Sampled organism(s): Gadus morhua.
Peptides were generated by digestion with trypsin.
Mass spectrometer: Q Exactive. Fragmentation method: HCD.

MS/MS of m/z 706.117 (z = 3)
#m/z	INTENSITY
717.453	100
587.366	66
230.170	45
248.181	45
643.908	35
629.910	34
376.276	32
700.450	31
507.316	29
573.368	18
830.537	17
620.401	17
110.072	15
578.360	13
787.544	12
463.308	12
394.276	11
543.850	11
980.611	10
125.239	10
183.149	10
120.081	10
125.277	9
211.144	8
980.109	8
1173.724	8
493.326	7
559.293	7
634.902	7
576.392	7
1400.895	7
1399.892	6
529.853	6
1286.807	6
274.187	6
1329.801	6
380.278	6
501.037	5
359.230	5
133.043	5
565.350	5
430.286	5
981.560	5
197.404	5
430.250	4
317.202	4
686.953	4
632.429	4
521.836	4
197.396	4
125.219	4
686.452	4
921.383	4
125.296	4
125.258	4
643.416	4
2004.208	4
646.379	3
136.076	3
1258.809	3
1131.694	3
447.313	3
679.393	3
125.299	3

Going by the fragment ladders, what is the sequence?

Taking the precursor at m/z 706.117 with its charge of 3+, we get a neutral mass of 2115.329 Da.

y ions, from the C-terminus, starting at water plus a proton (19.018):
y1 376.276: +357.258 = K(+229.16)
y2 507.316: +131.040 = M
y3 620.401: +113.085 = L/I
y4 717.453: +97.052 = P
y5 830.537: +113.084 = L/I
y? 1131.694: +301.157 = an unassigned stretch
y? 1329.801: +198.107 = maybe P + T; order not shown
Intact peptide (MH+) less the final y ion: 786.54 = an unassigned stretch

b series, read from the N-terminus, starting from a proton (1.007):
b1 317.202: +316.195 = S with the terminal +229.16
b2 430.286: +113.084 = L/I
b3 787.544: +357.258 = K(+229.16)
b? 1173.724: +386.180 = an unassigned stretch
b? 1286.807: +113.083 = L/I
b? 1399.892: +113.085 = L/I

Joining the ladders at b 1173.724 and y 1131.694: 188.07 = maybe G + M, or S + T; order not shown

Reading, N- to C-terminus: [+229.1629]-SLK[+229.1629]{198.107}{188.07}LLPLMK[+229.1629] (unresolved stretches are given as masses). Read L as L or I.

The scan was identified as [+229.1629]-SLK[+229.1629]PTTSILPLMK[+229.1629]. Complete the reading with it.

PT accounts for the 198.107 gap (calc. 198.100).
TS accounts for the 188.07 gap (calc. 188.080).
Peptide mass: 2115.331 Da (calculated).

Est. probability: 99%
Interpreted peaks: 183.149 -> internal LP-CO; 211.144 -> internal LP; 230.170 -> cleaved tag; 317.202 -> b1; 359.230 -> y4++; 376.276 -> y1; 394.276 -> b3++; 430.286 -> b2; 493.326 -> b5++; 507.316 -> y2; 543.850 -> b6++; 578.360 -> b7-H2O++; 587.366 -> b7++; 620.401 -> y3; 634.902 -> b8-H2O++; 643.908 -> b8++; 700.450 -> b9++; 717.453 -> y4; 787.544 -> b3; 830.537 -> y5; 1131.694 -> y8; 1173.724 -> b7; 1258.809 -> a8; 1286.807 -> b8; 1329.801 -> y10; 1399.892 -> b9; 1400.895 -> b9 iso1